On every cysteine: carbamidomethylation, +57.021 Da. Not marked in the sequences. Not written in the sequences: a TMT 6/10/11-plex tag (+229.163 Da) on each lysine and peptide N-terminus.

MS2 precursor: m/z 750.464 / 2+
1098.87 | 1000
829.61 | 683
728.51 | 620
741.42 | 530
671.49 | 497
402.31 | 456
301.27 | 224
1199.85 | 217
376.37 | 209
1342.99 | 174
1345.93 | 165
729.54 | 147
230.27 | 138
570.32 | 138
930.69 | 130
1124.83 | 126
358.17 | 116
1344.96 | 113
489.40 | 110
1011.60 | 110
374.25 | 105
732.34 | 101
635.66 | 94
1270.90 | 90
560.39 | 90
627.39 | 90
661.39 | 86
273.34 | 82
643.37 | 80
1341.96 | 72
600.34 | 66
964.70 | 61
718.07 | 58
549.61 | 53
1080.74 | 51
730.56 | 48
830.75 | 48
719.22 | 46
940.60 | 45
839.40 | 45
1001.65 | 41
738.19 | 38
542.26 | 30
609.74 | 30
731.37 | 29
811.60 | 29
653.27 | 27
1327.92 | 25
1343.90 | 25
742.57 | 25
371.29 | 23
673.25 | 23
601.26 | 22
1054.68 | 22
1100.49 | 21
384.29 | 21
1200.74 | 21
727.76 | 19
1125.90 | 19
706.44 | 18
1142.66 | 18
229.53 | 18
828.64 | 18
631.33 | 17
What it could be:
1. ATPATPATALK | 99%
Modifications: only the fixed ones
Chemical formula: C62[13C]8H120N14[15N]2O19
Cleavages seen: 9 of 10
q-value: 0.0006
Source protein: Centromere/microtubule-binding protein cbf5 (PAPYR_3224, A0ABQ8UN45)
Residues the ladder does not order: P6-A7
What each peak is: 376.37 y1, 489.40 y2, 560.39 y3, 661.39 y4, 829.61 y6, 930.69 y7, 1001.65 y8, 1098.87 y9, 1199.85 y10, 600.34 y10++, 301.27 b1, 402.31 b2, 570.32 b4, 671.49 b5, 839.40 b7, 940.60 b8, 1011.60 b9, 1124.83 b10, 1080.74 y9-H2O, 384.29 b2-H2O, 273.34 a1, 374.25 a2, 741.42 precursor-H2O++, 830.75 y6 isotope, 1125.90 b10 isotope, 1200.74 y10 isotope

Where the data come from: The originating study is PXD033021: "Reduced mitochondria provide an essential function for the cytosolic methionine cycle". Taxon: Paratrimastix pyriformis. Experimental condition: material: cells; tmt channels: differential centrifugation subcellular fractions (LOPIT). Protein digestion was performed with trypsin. Instrument: Orbitrap Fusion (fragmentation by CID). Fragment masses are of low resolution, good to about 0.5 m/z.